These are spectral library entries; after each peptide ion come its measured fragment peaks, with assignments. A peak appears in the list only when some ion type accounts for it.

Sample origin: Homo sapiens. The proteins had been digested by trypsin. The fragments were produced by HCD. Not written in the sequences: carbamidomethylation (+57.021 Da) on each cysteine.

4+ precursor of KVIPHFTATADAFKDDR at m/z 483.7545
110.0717	85	imm. H
120.0811	100	imm. F
145.0970	13	TA-CO internal
173.0922	13	TA internal
175.1191	51	y1
207.1245	11	PH-CO internal
211.1438	14	b2-NH3
235.1192	32	PH internal
279.6737	7	b5-NH3^2
285.1342	7	HF internal
290.1460	47	y2
340.6725	9	y5^2
376.1913	13	y6^2
405.1736	21	y3
498.9034	10	y13^3
519.7441	9	y9^2
531.2579	8	y14^3
533.2679	26	y4
548.2838	11	b15^3
555.2659	9	y10^2
605.7872	8	y11^2
679.3193	9	y12^2
680.3330	15	y5
751.3751	13	y6
866.4020	14	y7
937.4377	12	y8
1038.4841	9	y9
Reliability: 99%

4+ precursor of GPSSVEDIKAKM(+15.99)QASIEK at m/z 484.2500
101.0715	6	imm. Q
102.0555	18	imm. E
127.0869	76	a2
129.1025	100	y1-H2O
130.0866	23	y1-NH3
147.1130	32	y1
155.0817	36	b2
258.1451	8	y2-H2O
276.1553	6	y2
421.5764	11	y11^3
469.9987	8	y17^4
470.2487	14	y17^4 13C
470.4991	10	y17^4 13C2
476.2734	7	y4
511.2733	12	y9^2
543.3215	6	y10-CH4SO^2
547.3077	7	y5
564.9660	6	y15^3
575.3195	14	y10^2
593.9782	13	y16^3
631.8629	9	y11^2
689.3738	15	y12^2
721.8976	9	y13-CH4SO^2
744.8914	8	y13-H2O^2
753.8965	36	y13^2
771.4330	6	y14-CH4SO^2
803.4303	13	y14^2
Reliability: 90%

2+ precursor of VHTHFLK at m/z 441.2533
110.0714	47	imm. H
120.0810	33	imm. F
129.1024	42	y1-H2O
130.0864	38	y1-NH3
147.1131	71	y1
209.1400	27	a2
211.1198	3	HT-CO internal
221.1027	3	HT-H2O internal
233.1647	5	FL-CO internal
237.1351	65	b2
239.1144	38	HT internal
242.1876	3	y2-H2O
257.1423	5	HF-CO internal
260.1972	22	y2
261.1602	3	FL internal
285.1346	13	HF internal
311.6603	4	b5^2
338.1823	12	b3
368.1699	3	THF-H2O internal
376.1754	7	HTH internal
382.7144	61	y6-H2O^2
386.1838	41	THF internal
391.7195	100	y6^2
398.2203	4	HFL internal
407.2664	31	y3
432.2492	17	p-H2O^2
447.2468	8	a4
457.2314	7	b4-H2O
475.2415	27	b4
499.2674	15	THFL internal
523.2404	14	HTHF internal
544.3260	22	y4
594.3165	13	a5
604.2987	10	b5-H2O
622.3107	20	b5
627.3589	5	y5-H2O
645.3724	76	y5
717.3859	6	b6-H2O
735.3973	7	b6
764.4221	4	y6-H2O
782.4308	17	y6
Reliability: 99%

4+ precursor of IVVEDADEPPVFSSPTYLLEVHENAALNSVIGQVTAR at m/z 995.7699
120.0819	15	imm. F
175.1206	6	y1
185.1664	14	a2
213.1615	23	b2
246.1579	9	y2
294.1833	8	PPV internal
312.2314	7	b3
344.1490	5	VED internal
347.2067	10	y3
431.1443	5	EDAD internal
446.2752	10	y4
556.3019	6	b5
574.3359	11	y5
615.3201	5	PPVFSS internal
627.3431	8	b6
631.3570	81	y6
717.3930	4	PTYLLE internal
742.3671	15	b7
744.4425	100	y7
853.3925	5	b8-H2O
871.4099	42	b8
930.5454	17	y9
968.4634	9	b9
1037.2224	11	y29^3
1044.5897	19	y10
1157.6759	5	y11
1164.5929	10	b11
1248.1837	17	y23^2
1291.6971	5	y24^2
1335.2186	5	y25^2
1335.7135	8	y25^2 13C
1408.7538	4	y26^2
1413.7856	4	y14
Reliability: 99%